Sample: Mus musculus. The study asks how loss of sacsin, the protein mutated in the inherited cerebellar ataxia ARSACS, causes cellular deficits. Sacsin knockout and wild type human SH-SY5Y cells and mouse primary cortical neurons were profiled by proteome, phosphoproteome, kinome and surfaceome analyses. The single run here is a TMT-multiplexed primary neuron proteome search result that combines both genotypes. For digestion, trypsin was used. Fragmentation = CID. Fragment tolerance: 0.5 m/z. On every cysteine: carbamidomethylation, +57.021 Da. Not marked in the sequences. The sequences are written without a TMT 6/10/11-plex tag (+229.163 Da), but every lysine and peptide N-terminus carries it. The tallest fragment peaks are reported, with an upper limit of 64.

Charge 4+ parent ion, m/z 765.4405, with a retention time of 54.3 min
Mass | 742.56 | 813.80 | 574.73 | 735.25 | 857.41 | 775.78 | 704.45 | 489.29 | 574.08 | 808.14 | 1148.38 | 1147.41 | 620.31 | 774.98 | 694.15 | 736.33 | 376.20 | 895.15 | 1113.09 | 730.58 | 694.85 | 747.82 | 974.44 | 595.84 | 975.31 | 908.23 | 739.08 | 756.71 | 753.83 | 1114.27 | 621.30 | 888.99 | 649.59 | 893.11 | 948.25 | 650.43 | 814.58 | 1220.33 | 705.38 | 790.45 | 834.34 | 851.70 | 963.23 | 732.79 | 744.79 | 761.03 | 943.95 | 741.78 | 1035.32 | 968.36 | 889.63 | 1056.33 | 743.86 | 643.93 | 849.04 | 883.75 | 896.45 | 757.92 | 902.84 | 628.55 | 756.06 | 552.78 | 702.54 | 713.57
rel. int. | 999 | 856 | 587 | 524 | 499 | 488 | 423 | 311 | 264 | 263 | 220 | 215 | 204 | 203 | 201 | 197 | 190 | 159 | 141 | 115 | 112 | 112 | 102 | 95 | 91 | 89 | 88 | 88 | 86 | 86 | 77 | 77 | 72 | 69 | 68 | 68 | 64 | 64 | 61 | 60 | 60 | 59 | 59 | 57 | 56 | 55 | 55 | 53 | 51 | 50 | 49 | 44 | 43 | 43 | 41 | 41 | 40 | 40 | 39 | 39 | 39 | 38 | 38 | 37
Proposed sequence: KVSEQKPQATYYNVDMLK
Est. probability: 99%
Runners-up: none close
Modified residues: only the fixed ones | Chemical formula: C127[13C]16H232N28[15N]4O38S | Calculated monoisotopic mass: 3057.7344 Da | Bond coverage: 9 of 17 | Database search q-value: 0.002 | From protein: SH3-containing GRB2-like protein 3-interacting protein 1 (Sgip1, Q8VD37) | Species: Mus musculus | Precursor neutral mass: 3057.733 Da
Annotated peaks: y1 376.20, y2 489.29, b10^3+ 595.84, y3 620.31, y3 isotope 621.30, b6^2+ 694.85, b12^3+ 704.45, y4 735.25, y4 isotope 736.33, b13^3+ 742.56, b14^3+ 775.78, b15^3+ 813.80, y5 834.34, b16^3+ 857.41, b10^2+ 893.11, b17^3+ 895.15, b11^2+ 974.44, b12^2+ 1056.33, b13^2+ 1113.09, b15^2+ 1220.33